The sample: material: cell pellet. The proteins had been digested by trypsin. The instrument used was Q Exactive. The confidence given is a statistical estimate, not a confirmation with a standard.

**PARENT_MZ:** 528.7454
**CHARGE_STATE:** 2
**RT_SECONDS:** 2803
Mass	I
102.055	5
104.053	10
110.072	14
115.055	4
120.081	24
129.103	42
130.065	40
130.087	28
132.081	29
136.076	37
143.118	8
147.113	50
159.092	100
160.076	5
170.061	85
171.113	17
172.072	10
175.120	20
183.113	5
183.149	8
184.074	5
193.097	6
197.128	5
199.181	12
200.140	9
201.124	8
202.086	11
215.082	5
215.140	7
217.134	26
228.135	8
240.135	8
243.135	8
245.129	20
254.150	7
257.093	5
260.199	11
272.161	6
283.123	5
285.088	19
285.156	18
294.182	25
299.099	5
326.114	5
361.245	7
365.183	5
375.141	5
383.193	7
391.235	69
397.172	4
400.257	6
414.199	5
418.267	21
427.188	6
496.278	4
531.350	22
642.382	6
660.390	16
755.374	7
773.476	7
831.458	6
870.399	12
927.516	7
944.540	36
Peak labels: 147.113 [y1+] | 294.182 [y2+] | 391.235 [y3+] | 755.374 [y7+] | 870.399 [y8+] | 129.103 [y1-H2O+] | 130.087 [y1-NH3+] | 427.188 [y8-NH3++] | 120.081 [imm(F)] | 136.076 [imm(Y)] | 159.092 [imm(W)]
Putative peptide: WDGSGYPFK 99%
Molecular formula: C51H65N11O14; Theoretical neutral mass: 1055.4712 Da; Explained intensity: 38%; Cleavages seen: 5 of 8; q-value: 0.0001; Residues the ladder does not order: G3-Y6
Probably co-isolated: IGNLELGTLK [z=2] - 171.113 [b2+] | 260.199 [y2+] | 285.156 [b3+] | 361.245 [y3+] | 418.267 [y4+] | 531.350 [y5+] | 660.390 [y6+] | 773.476 [y7+] | 944.540 [y9+]